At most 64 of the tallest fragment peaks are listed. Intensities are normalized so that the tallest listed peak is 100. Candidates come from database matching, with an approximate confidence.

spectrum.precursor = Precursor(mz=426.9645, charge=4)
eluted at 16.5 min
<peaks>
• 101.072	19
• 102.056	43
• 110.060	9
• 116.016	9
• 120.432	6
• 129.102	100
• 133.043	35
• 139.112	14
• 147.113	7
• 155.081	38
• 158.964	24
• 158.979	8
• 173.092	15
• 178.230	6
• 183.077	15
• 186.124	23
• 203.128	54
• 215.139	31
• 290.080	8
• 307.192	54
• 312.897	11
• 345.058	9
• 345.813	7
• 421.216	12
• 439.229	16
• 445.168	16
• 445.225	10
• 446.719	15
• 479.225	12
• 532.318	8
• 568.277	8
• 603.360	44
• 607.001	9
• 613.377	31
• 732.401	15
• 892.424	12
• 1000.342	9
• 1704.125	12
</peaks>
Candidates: {"EAGKAEQVC[+57.0215]EAQTRK": "90%"}
PTMs: carbamidomethylation on C9; Molecular formula: C68H117N23O26S; Intensity explained: 46%; Cleavages seen: 5 of 14; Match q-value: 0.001; Precursor neutral mass: 1703.829 Da; Stretches of unproven order: E1-V8, Q12-R14
Fragment matches:
- Q immonium, 101.072
- a1, 102.056
- y1-H2O, 129.102
- C(cam) immonium, 133.043
- y1, 147.113
- a2, 173.092
- b2-H2O, 183.077
- b5-H2O, 439.229
- y7²⁺, 446.719
- y4, 532.318
- b6-H2O, 568.277
- y5, 603.360
- y6, 732.401
- y7, 892.424

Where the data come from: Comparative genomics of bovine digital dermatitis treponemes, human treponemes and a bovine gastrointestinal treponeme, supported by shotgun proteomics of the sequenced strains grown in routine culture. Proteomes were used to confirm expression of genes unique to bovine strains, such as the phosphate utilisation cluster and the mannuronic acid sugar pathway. Experimental condition: material: cell pellet. The proteins were cleaved with trypsin. Instrument of acquisition: Q Exactive.